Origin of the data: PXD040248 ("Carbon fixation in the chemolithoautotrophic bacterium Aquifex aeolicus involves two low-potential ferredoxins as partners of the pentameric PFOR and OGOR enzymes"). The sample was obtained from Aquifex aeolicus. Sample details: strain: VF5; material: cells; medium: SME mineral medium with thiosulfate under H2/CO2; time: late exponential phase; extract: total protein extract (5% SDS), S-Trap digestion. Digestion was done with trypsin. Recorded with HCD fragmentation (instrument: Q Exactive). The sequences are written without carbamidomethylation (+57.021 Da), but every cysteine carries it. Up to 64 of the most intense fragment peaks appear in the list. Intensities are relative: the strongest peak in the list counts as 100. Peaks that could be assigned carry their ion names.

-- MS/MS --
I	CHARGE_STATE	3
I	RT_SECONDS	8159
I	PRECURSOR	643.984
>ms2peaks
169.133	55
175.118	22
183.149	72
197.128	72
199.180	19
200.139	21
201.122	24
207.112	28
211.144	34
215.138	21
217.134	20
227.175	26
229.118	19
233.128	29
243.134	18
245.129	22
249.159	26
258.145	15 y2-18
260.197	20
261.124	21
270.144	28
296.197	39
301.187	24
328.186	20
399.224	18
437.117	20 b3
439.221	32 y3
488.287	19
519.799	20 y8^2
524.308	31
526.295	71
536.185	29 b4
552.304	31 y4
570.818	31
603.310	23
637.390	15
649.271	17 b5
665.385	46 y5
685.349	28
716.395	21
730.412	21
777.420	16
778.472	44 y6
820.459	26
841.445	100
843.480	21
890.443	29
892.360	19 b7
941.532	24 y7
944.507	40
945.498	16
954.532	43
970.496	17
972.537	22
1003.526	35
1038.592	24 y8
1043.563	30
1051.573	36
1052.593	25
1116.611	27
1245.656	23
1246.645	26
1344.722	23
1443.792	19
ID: M(+15.99)ECVLENPYILIYEK (99%)
Calculated monoisotopic mass: 1928.9264 Da
Share of listed intensity explained: 17%
Species: Aquifex aeolicus
Order not shown by the fragments: M1-C3, E6-N7, Y13-K15